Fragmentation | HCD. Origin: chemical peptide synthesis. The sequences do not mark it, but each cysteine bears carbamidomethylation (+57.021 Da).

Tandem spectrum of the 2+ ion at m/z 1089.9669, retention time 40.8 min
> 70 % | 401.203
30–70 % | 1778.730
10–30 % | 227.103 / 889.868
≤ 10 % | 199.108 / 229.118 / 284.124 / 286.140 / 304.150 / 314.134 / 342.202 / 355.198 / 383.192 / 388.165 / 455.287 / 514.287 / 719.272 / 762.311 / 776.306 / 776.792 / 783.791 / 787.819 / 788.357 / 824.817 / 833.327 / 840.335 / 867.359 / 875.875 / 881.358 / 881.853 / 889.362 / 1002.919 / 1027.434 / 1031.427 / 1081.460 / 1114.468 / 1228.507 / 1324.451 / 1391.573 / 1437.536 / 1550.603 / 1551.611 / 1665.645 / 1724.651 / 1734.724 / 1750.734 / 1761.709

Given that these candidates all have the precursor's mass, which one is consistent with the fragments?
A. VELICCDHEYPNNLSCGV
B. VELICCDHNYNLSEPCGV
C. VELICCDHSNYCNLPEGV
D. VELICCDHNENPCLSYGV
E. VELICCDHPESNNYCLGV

C, which is VELICCDHSNYCNLPEGV.

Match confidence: confident
Peak identities:
mz,ion
304.150,y3
401.203,y4
514.287,y5
788.357,y7
1724.651,y14
229.118,b2
342.202,b3
455.287,b4
1027.434,b8
1114.468,b9
1228.507,b10
1391.573,b11
1551.611,b12
776.306,b12^2
1665.645,b13
833.327,b13^2
1778.730,b14
889.868,b14^2
1002.919,b16^2
1031.427,b17^2
286.140,y3-H2O
383.192,y4-H2O
824.817,b13-NH3^2
1761.709,b14-NH3
881.358,b14-NH3^2
1750.734,a14
1081.460,precursor-NH3^2
199.108,internal PE-CO
227.103,internal PE
284.124,internal PEG
388.165,internal CNL
881.853,b14-NH3^2 iso1